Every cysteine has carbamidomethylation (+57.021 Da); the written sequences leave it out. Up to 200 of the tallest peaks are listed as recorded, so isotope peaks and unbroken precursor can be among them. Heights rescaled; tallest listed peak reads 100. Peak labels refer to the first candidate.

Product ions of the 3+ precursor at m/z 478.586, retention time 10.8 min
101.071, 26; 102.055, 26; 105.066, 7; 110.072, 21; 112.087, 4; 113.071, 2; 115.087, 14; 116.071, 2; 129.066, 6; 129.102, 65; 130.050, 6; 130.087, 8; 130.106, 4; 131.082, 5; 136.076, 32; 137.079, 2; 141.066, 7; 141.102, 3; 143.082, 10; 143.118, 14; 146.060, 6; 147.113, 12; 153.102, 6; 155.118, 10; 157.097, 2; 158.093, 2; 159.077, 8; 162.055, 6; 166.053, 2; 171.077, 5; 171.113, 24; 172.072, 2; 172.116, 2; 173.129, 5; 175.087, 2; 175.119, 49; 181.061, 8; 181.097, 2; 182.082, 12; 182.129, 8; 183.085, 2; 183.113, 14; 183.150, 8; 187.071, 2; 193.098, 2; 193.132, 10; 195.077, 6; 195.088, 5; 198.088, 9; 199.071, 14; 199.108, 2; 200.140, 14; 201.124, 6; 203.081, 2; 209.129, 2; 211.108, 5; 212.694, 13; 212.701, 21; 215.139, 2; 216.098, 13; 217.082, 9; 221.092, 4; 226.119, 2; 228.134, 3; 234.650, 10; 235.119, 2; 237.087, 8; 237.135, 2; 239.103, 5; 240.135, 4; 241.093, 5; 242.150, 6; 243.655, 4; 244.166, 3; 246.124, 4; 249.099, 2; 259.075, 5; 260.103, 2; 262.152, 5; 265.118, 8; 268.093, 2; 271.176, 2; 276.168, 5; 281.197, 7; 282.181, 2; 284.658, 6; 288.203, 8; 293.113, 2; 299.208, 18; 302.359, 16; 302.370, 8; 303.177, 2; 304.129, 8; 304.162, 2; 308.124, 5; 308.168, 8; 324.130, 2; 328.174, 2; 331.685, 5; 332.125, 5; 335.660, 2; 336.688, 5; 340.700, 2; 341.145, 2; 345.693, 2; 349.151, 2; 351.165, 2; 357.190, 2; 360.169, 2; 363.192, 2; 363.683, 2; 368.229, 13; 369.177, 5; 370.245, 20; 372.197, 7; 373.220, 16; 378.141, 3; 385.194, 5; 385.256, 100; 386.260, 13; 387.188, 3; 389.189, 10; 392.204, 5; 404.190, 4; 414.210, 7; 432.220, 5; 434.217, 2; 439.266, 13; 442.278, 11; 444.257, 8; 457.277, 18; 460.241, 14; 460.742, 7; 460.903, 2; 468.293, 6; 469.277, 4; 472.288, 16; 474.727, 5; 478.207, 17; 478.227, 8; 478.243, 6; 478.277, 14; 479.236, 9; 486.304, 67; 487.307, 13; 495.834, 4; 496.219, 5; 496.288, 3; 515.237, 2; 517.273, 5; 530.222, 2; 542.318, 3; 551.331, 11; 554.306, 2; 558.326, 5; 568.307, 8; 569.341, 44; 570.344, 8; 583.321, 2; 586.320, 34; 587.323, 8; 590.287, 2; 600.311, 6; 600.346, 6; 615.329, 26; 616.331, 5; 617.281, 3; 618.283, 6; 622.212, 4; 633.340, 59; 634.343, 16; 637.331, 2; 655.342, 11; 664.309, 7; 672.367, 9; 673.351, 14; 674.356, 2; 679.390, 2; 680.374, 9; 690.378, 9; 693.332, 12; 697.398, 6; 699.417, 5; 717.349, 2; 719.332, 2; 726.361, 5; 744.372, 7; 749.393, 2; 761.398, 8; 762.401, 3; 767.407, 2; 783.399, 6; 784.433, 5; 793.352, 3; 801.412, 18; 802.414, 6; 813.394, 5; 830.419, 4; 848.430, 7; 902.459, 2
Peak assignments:
- y1, 175.119
- y2, 288.203
- y3, 385.256
- y3++, 193.132
- y4, 486.304
- y4++, 243.655
- y5, 633.340
- y6, 761.398
- y7, 848.430
- b2, 200.140
- b3, 299.208
- b4, 370.245
- b5, 457.277
- b6, 586.320
- b7, 673.351
- b8, 801.412
- b9++, 474.727
- y1-NH3, 158.093
- y2-NH3, 271.176
- y3-NH3, 368.229
- y4-H2O, 468.293
- y4-NH3, 469.277
- y4-H2O++, 234.650
- y5-CH4SO, 569.341
- y5-H2O, 615.329
- y5-H2O++, 308.168
- y6-CH4SO, 697.398
- y6-NH3, 744.372
- y6-H2O++, 372.197
- y7-CH4SO, 784.433
- y7-H2O, 830.419
- b2-H2O, 182.129
- b2-NH3, 183.113
- b3-H2O, 281.197
- b3-NH3, 282.181
- b3-H2O++, 141.102
- b5-H2O, 439.266
- b6-H2O, 568.307
- b6-H2O++, 284.658
- b7-H2O, 655.342
- b7-H2O++, 328.174
- b8-H2O, 783.399
- b8-H2O++, 392.204
- a6, 558.326
- int(AS-CO), 131.082
- int(AS-H2O), 141.066
- int(AV-CO), 143.118
- int(AS), 159.077
- int(AV), 171.113
- int(TP-H2O), 181.097
- int(SQ-H2O), 198.088
- int(SE-H2O), 199.071
- int(TP), 199.108
- int(SQ), 216.098
- int(SE), 217.082
- int(AVA), 242.150
- int(VASE), 387.188
- immonium Q, 101.071
- immonium E, 102.055
- immonium R-NH3, 112.087
- int(AV) isotope, 172.116
- y3 isotope, 386.260
- y4 isotope, 487.307
- y5-CH4SO isotope, 570.344
- b6 isotope, 587.323
- y5-H2O isotope, 616.331
- y5 isotope, 634.343
- b7 isotope, 674.356
- y6 isotope, 762.401
- b8 isotope, 802.414
Assignment: KAVASESQM[+15.9949]TPLR [0.99]
Molecular formula: C59H104N18O21S | Theoretical neutral mass: 1432.7344 Da | Share of listed intensity explained: 54% | Bonds covered: 11 of 12 | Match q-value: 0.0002 | Cleavage: one end was not made by the enzyme

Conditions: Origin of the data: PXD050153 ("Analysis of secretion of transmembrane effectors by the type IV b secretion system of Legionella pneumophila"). The origin of the sample is Legionella pneumophila. The peptides result from digestion with trypsin. Instrument: Q Exactive; fragmentation: HCD.